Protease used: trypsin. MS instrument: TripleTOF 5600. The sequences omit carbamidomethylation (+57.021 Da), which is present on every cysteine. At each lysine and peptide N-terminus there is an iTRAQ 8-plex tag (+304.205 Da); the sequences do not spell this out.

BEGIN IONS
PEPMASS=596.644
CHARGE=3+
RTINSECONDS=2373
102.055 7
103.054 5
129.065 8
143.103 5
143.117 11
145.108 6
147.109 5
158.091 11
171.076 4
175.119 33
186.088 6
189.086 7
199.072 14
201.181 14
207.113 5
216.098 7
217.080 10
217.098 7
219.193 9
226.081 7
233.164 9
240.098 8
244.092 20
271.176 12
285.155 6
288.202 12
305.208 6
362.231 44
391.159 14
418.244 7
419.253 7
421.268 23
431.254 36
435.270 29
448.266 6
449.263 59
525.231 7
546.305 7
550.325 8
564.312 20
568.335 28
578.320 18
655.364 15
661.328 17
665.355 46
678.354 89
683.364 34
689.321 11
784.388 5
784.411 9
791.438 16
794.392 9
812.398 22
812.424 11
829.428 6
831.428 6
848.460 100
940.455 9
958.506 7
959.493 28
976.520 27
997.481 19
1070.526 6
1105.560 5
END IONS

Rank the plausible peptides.
GSFSEQGINEFLR 99%

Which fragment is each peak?
* 102.06 = E immonium
* 158.09 = y1-NH3
* 175.12 = y1
* 186.09 = internal-QG
* 189.09 = internal-SE-CO
* 199.07 = internal-SE-H2O
* 216.10 = internal-NE-CO
* 217.08 = internal-SE
* 226.08 = internal-NE-H2O
* 244.09 = internal-NE
* 271.18 = y2-NH3
* 285.16 = internal-GIN
* 288.20 = y2
* 362.23 = b1
* 391.16 = internal-NEF
* 418.24 = y3-NH3
* 421.27 = a2
* 431.25 = b2-H2O
* 435.27 = y3
* 449.26 = b2
* 546.31 = y4-H2O
* 564.31 = y4
* 568.34 = a3
* 578.32 = b3-H2O
* 661.33 = y5-NH3
* 665.36 = b4-H2O
* 678.35 = y5
* 683.36 = b4
* 784.41 = a5
* 791.44 = y6
* 794.39 = b5-H2O
* 812.40 = b5
* 831.43 = y7-NH3
* 848.46 = y7
* 940.46 = b6
* 958.51 = y8-H2O
* 959.49 = y8-NH3
* 976.52 = y8
* 997.48 = b7
* 1105.56 = y9

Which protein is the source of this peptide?
Protein disulfide-isomerase A6 (Pdia6, Q922R8), residues 374 to 386.

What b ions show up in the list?
b1, b2, b4, b5, b6 and b7.

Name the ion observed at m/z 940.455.
m/z 940.455, ion b6, the first 6 residues (GSFSEQ), charge 1+.